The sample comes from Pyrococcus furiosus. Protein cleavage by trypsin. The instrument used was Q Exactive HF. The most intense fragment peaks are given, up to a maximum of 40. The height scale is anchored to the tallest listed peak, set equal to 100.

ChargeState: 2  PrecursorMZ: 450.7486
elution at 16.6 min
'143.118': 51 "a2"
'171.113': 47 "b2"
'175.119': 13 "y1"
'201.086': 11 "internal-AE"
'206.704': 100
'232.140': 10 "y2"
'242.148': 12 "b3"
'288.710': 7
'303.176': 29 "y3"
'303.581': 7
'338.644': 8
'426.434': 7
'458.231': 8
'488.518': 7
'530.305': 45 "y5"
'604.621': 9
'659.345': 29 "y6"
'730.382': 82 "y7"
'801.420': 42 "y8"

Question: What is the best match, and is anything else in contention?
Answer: VAAENIAGR
Estimated probability: 99%

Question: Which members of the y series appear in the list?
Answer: y1, y2, y3, y5, y6, y7 and y8.

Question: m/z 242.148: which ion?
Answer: m/z 242.148 = b3; the first 3 residues (VAA), charge 1+.